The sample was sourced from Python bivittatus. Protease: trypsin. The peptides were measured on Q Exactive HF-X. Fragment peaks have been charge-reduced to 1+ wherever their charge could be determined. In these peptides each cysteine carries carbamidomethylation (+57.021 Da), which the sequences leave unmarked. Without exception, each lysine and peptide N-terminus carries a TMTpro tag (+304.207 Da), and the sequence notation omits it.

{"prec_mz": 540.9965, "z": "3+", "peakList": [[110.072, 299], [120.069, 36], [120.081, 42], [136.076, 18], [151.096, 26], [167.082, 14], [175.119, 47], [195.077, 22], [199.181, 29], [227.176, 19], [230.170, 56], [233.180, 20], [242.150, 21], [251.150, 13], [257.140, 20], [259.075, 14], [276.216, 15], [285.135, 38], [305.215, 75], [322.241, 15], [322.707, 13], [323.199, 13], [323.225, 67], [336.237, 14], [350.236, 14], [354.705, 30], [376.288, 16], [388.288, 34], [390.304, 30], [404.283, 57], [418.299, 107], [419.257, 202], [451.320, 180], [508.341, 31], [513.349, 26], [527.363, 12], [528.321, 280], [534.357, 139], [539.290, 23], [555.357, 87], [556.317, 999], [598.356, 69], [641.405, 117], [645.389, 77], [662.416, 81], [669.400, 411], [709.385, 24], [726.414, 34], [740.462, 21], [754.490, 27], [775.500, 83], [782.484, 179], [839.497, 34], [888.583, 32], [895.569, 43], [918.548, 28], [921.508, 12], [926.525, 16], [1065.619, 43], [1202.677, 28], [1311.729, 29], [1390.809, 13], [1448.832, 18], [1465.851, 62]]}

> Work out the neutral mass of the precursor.
Mass (neutral) 1619.968 Da, computed as (m/z − 1.00728) × 3.

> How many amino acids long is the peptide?
8 residues.

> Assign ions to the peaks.
y1 +K: 451.320
y2 +M[Oxidation]: 598.356
y3 +Q: 726.414
y4 +L: 839.497
b1 +N: 419.257
b2 +H: 556.317
b3 +L: 669.400
b4 +L: 782.484
b5 +L: 895.569
y2-CH4SO: 534.357
y3-CH4SO: 662.416
y3-NH3: 709.385
y4-CH4SO: 775.500
y5-CH4SO: 888.583
b2-NH3: 539.290
a2: 528.321
a3: 641.405
a4: 754.490
int LL-CO: 199.181
int LL: 227.176
int LQ: 242.150
int HL: 251.150
imm. H: 110.072
intact tag: 305.215

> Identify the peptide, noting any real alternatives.
NHLLLQM[Oxidation]K (prob. 99%)

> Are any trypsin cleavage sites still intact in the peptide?
Missed cleavages: none.

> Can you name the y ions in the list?
y1, y2, y3 and y4.

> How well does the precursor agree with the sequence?
With a calculated m/z of 540.9966, the error comes to -0.1 ppm.